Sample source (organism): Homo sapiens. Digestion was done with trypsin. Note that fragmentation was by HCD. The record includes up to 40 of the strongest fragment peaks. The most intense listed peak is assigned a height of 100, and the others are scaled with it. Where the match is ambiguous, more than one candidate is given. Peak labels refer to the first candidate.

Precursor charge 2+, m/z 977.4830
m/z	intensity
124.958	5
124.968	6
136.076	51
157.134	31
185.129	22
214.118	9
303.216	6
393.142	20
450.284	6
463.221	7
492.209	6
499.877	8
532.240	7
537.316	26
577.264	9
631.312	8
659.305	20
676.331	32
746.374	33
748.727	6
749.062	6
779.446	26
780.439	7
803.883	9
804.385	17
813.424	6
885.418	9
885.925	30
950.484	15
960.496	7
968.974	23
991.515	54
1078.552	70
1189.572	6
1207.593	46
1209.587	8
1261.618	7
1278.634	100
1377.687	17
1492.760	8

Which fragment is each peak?
303.216 y2 +RK, 450.284 y3 +F, 537.316 y4 +S, 779.446 y6 +EL, 991.515 y8 +PD, 1078.552 y9 +S, 1207.593 y10 +E, 1278.634 y11 +A, 1377.687 y12 +V, 746.374 y13(2+) +N, 803.883 y14(2+) +D, 885.418 y15(2+) +Y, 185.129 b2 +AL, 463.221 b4 +YD, 577.264 b5 +N, 676.331 b6 +V, 1189.572 y10-H2O, 1261.618 y11-NH3, 631.312 y11-NH3(2+), 659.305 b6-NH3, 157.134 a2, 968.974 precursor-NH3(2+), 214.118 internal NV, 393.142 internal YDN, 492.209 internal YDNV, 136.076 imm. Y, 804.385 y14(2+) M+1

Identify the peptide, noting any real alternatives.
ALYDNVAESPDELSFRK
Certainty: 0.99

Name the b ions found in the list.
b2, b4, b5 and b6.

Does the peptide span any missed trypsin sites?
Number missed: 1, directly after R16.